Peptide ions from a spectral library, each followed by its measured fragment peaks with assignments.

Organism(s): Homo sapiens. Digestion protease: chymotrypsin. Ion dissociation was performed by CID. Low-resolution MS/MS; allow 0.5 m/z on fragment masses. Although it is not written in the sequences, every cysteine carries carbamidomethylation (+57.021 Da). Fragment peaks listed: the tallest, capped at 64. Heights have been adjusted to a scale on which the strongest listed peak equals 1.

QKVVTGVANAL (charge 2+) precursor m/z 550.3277
185.99 : 0.114; 203.19 : 0.099 (y2); 240.02 : 0.061 (b2-NH3); 257.02 : 0.112 (b2); 317.22 : 0.087 (y3); 339.19 : 0.069 (b3-NH3); 356.26 : 0.083 (b3); 370.17 : 0.123 (y4-H2O)
371.33 : 0.092; 388.25 : 0.240 (y4); 389.20 : 0.078 (y4 isotope); 413.18 : 0.068; 435.37 : 0.053; 437.36 : 0.086 (b4-H2O); 438.29 : 0.241 (b4-NH3); 440.63 : 0.059
449.86 : 0.118; 455.26 : 0.162 (b4); 470.79 : 0.059; 474.40 : 0.057; 475.62 : 0.106; 476.43 : 0.193; 484.78 : 0.249 (b10 2+); 485.49 : 0.256
489.42 : 0.075; 500.58 : 0.066; 505.27 : 0.066; 506.28 : 0.056; 521.49 : 0.058; 528.95 : 0.143; 531.47 : 0.060; 532.55 : 0.158
533.33 : 0.425; 534.15 : 0.064; 538.66 : 0.101; 539.32 : 0.124 (b5-NH3); 541.26 : 0.358 (p-H2O 2+); 541.88 : 1.000; 542.65 : 0.147; 544.54 : 0.143
597.46 : 0.049; 645.37 : 0.323 (y7); 646.47 : 0.169 (y7 isotope); 651.97 : 0.049; 678.24 : 0.055; 679.14 : 0.057; 695.43 : 0.231 (b7-NH3); 696.46 : 0.069 (b7-NH3 isotope)
705.06 : 0.081; 712.40 : 0.218 (b7); 713.45 : 0.153; 723.55 : 0.053; 726.22 : 0.061; 735.46 : 0.115; 744.41 : 0.072 (y8); 766.45 : 0.125 (b8-NH3)
784.53 : 0.068; 843.45 : 0.083 (y9); 870.42 : 0.059; 880.47 : 0.073 (b9-NH3); 897.57 : 0.089 (b9); 898.50 : 0.056 (b9 isotope); 951.52 : 0.084 (b10-NH3); 952.56 : 0.090
Match confidence: secure

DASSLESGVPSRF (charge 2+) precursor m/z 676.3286
229.15 : 0.031; 413.20 : 0.035; 414.22 : 0.031; 428.31 : 0.026; 456.22 : 0.031 (b5-H2O); 506.28 : 1.000 (y4); 507.27 : 0.129 (y4 isotope); 511.31 : 0.055
527.28 : 0.049; 528.45 : 0.026; 529.49 : 0.031; 559.14 : 0.034; 560.43 : 0.090; 561.39 : 0.051; 575.78 : 0.040; 585.87 : 0.038
594.00 : 0.084 (b12 2+); 601.10 : 0.040; 602.61 : 0.028; 604.17 : 0.035; 605.45 : 0.044 (y5); 611.05 : 0.038; 612.20 : 0.034; 614.87 : 0.029
623.36 : 0.027; 630.48 : 0.028; 632.13 : 0.047; 640.31 : 0.117; 646.79 : 0.031; 658.22 : 0.387; 659.09 : 0.057; 662.35 : 0.054
663.22 : 0.030; 664.16 : 0.027; 667.45 : 0.098 (p-H2O 2+); 690.31 : 0.031 (b7); 747.37 : 0.031 (b8); 749.45 : 0.040 (y7); 755.35 : 0.040; 767.44 : 0.030
771.60 : 0.041; 774.63 : 0.027; 779.34 : 0.025; 791.98 : 0.116; 803.22 : 0.036; 805.24 : 0.028; 810.33 : 0.057; 811.35 : 0.027
815.41 : 0.032; 818.50 : 0.028; 828.32 : 0.149 (b9-H2O); 829.32 : 0.033 (b9-H2O isotope); 839.32 : 0.031; 846.42 : 0.629 (b9); 847.44 : 0.134 (b9 isotope); 878.45 : 0.094 (y8)
899.09 : 0.043; 905.94 : 0.034; 922.57 : 0.064; 930.80 : 0.029; 931.54 : 0.031; 938.43 : 0.061; 939.49 : 0.040; 1122.64 : 0.053
Match confidence: secure